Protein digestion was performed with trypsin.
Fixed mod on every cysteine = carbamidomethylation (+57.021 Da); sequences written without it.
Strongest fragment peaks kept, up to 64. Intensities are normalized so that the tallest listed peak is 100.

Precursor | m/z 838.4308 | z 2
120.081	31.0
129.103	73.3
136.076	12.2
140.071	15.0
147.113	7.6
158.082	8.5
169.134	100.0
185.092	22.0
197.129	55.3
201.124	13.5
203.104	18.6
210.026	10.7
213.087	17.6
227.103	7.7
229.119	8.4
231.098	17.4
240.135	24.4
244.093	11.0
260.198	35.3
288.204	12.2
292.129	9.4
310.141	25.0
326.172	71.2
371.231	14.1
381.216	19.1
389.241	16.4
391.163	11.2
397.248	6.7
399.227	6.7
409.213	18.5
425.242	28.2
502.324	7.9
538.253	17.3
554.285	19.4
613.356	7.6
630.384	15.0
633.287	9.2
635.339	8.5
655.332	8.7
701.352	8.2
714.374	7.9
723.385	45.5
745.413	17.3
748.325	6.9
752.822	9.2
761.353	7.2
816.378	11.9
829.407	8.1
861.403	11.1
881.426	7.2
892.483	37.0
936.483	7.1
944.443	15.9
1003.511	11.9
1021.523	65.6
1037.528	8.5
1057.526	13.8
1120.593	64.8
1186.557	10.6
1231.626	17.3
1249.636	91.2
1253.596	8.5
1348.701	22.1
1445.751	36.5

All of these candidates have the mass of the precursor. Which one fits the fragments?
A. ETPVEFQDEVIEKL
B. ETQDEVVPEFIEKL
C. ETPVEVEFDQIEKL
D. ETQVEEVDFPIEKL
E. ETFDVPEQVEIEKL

Answer C: ETPVEVEFDQIEKL. Matched fragment ions of the b and y series: 9 for A, 6 for B, 14 for C, 6 for D and 6 for E.

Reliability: 0.90
Annotation: imm. F at 120.08 | int PV-CO at 169.13 | int PV at 197.13 | int VE-CO at 201.12 | a(2) at 203.10 | b(2)-H2O at 213.09 | int VE at 229.12 | b(2) at 231.10 | int DQ at 244.09 | y(2) at 260.20 | b(3)-H2O at 310.14 | int PVE at 326.17 | y(3)-H2O at 371.23 | y(3) at 389.24 | int FDQ at 391.16 | b(4)-H2O at 409.21 | int PVEV at 425.24 | y(4) at 502.32 | b(5)-H2O at 538.25 | int PVEVE at 554.29 | y(5)-NH3 at 613.36 | y(5) at 630.38 | b(6) at 655.33 | int PVEVEF at 701.35 | y(12)-H2O^2 at 714.37 | y(12)^2 at 723.39 | y(6) at 745.41 | y(7) at 892.48 | y(8)-H2O at 1003.51 | y(8) at 1021.52 | y(9) at 1120.59 | y(10)-H2O at 1231.63 | y(10) at 1249.64 | y(11) at 1348.70 | y(12) at 1445.75